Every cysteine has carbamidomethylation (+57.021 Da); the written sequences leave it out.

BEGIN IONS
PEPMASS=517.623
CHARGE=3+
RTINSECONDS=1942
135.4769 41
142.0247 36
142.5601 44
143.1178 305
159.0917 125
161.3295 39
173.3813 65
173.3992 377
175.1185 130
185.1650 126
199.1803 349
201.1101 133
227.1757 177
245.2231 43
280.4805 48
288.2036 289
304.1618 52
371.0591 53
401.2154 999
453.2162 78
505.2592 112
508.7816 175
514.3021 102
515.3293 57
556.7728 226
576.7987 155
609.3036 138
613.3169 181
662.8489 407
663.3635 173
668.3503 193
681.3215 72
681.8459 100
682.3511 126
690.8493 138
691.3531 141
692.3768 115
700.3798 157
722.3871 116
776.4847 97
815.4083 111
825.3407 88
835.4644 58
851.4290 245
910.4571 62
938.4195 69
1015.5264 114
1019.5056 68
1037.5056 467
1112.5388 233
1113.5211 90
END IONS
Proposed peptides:
1. LIVISDEIHQDLR | high
Modified residues: none; Chemical formula: C68H115N19O22; Matched intensity: 27%; Bond coverage: 6 of 12; Source protein: cysteine-S-conjugate beta-lyase (patB, A0A0D8FX10); Species: Ferrimicrobium acidiphilum; Precursor neutral mass: 1549.847 Da; Order not shown by the fragments: S5-I8, H9-D11
Peak labels: 662.85: y11 2+, 199.18: a2, 288.20: y2, 1112.54: y9, 556.77: y9 2+, 668.35: y5, 613.32: y10 2+, 227.18: b2, 175.12: y1

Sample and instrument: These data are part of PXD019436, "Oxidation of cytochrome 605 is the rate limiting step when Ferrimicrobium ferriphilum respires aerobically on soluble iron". Sample source (organism): Ferrimicrobium acidiphilum DSM 19497. Enzyme used for proteolysis: trypsin. These are HCD spectra acquired on Orbitrap Fusion.